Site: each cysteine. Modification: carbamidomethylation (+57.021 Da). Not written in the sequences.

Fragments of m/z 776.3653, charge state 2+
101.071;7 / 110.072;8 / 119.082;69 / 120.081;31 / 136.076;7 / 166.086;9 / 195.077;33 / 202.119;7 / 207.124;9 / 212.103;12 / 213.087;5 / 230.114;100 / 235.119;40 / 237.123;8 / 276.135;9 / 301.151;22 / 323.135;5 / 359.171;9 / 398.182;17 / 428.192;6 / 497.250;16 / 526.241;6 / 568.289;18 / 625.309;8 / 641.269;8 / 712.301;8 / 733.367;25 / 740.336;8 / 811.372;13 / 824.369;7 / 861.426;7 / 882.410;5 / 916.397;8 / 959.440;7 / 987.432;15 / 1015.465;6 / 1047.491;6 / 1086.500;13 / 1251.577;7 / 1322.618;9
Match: TQAGFADGAPHYVAF
Confidence in the match: 0.99
Modified residues: none
Elemental formula: C72H98N18O21
Explained intensity: 62%
Cleavages seen: 7 of 14
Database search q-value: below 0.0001
Protein: Laminin subunit alpha-5 (LAMA5, O15230)
Protein positions: 3192-3206
Organism: Homo sapiens
Specificity: one end was not made by the enzyme
Order not shown by the fragments: T1-Q2, G4-F5, A6-D7, G8-A9, P10-V13
Interpreted peaks: 230.114 b2+, 235.119 internal PH, 120.081 immonium F, 733.367 y6+, 301.151 b3+, 568.289 internal PHYVA, 398.182 internal PHY, 497.250 internal PHYV, 212.103 b2-H2O+, 207.124 internal PH-CO, 276.135 internal AGF, 1322.618 y13+, 166.086 y1+, 237.123 y2+, 110.072 immonium H, 202.119 a2+, 101.071 immonium Q, 136.076 immonium Y, 861.426 y8+, 1251.577 y12+, 1047.491 y10+, 213.087 b2-NH3+

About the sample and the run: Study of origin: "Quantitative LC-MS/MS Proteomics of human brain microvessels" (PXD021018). Taxonomy: Homo sapiens. Sample conditions: material: brain microvessels; extract: tryptic peptides (FASP). Proteins were cut into peptides with trypsin. The instrument in this experiment was Q Exactive HF; ions were fragmented by HCD.